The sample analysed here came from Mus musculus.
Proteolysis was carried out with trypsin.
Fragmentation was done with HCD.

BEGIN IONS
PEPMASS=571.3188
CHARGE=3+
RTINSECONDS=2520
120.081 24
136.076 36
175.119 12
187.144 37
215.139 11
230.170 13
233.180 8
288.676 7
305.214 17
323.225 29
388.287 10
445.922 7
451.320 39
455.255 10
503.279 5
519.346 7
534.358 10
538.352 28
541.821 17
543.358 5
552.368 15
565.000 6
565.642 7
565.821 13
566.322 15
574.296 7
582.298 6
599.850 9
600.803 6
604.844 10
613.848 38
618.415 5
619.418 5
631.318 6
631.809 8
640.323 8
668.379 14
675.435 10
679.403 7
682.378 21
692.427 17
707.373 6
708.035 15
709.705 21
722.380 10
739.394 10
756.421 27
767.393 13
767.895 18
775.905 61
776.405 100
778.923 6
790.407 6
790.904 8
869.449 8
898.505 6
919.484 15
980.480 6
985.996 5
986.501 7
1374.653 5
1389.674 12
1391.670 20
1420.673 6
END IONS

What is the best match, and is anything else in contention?
1. (tmtpro)-RDYFFNNK(tmtpro), almost certain

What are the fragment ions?
immonium F 120.08
immonium Y 136.08
b2^2 288.68
tag ion 305.21
y1 451.32
parent-NH3^3 565.64
b6^2 574.30
b7^2 631.32
y3 679.40
b3-NH3 722.38
b4-NH3 869.45

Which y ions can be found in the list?
y1 and y3.

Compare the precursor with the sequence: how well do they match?
The calculated m/z comes out at 571.3186, for an error of +0.4 ppm.